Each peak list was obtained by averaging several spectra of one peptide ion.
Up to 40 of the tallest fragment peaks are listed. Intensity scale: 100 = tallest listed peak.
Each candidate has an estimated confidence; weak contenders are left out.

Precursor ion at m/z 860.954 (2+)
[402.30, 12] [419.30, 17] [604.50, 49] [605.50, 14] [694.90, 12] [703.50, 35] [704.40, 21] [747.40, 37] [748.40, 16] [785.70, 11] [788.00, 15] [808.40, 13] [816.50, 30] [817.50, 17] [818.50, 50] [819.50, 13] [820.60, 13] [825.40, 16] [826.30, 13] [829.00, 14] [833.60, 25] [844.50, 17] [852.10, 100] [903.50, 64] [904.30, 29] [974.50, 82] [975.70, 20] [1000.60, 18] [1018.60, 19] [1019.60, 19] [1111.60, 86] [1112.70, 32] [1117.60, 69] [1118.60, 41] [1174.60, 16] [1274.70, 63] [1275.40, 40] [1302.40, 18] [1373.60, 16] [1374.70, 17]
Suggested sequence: YGLIYHASLVGQANSK
P(correct): 0.99
Competing matches: none close
Modified residues: none
Chemical formula: C78H121N21O23
Theoretical neutral mass: 1719.8944 Da
Bonds covered: 10 of 15
Order not shown by the fragments: Y1-I4, A13-S15
Marked peaks: 402.30 y4-17, 419.30 y4, 604.50 y6, 605.50 y6 iso1, 703.50 y7, 704.40 y7 iso1, 747.40 b6, 748.40 b6 iso1, 788.00 b15(2+), 816.50 y8, 817.50 y8 iso1, 818.50 b7, 819.50 b7 iso1, 852.10 precursor-18(2+), 903.50 y9, 974.50 y10, 1000.60 b9-18, 1018.60 b9, 1111.60 y11, 1112.70 y11 iso1, 1117.60 b10, 1118.60 b10 iso1, 1174.60 b11, 1274.70 y12

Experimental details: Taxonomy: Schizosaccharomyces pombe. How were the ions fragmented? By CID. Fragment tolerance: 0.5 m/z.